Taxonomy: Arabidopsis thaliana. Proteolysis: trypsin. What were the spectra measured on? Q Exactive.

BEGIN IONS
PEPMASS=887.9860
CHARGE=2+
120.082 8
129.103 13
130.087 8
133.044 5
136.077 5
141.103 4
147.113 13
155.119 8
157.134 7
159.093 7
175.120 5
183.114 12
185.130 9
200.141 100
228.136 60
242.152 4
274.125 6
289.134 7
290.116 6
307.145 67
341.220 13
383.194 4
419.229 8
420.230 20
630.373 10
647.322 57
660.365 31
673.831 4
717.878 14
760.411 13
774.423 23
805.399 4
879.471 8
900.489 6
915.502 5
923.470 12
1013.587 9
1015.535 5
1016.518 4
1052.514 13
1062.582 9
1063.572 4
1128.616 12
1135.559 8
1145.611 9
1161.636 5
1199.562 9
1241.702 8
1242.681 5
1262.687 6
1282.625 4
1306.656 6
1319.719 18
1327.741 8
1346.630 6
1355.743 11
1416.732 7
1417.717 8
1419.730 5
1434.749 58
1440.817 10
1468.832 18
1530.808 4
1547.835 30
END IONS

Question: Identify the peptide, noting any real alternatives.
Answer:
1. NILN[+0.9840]GTVFREPIIC[+57.0215]K, probability 0.99

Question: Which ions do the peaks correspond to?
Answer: 200.141 is a2, 307.145 is y2, 228.136 is b2, 1434.749 is y12, 660.365 is y11++, 1547.835 is y13, 774.423 is y13++, 420.230 is y3, 1468.832 is b13, 1319.719 is y11, 717.878 is y12++, 341.220 is b3, 129.103 is y1-H2O, 147.113 is y1, 1355.743 is b12, 630.373 is y5, 1145.611 is b10, 1062.582 is y8, 879.471 is prec-NH3++, 130.087 is y1-NH3, 120.082 is Imm-F, 1327.741 is a12, 1417.717 is y12-NH3, 289.134 is y2-H2O, 1416.732 is y12-H2O, 274.125 is IC[+57.0215] internal, 290.116 is y2-NH3, 1262.687 is y10, 915.502 is y7, 133.044 is Imm-C(cam), 1530.808 is y13-NH3

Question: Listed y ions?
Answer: y1, y2, y3, y5, y7, y8, y10, y11, y12 and y13.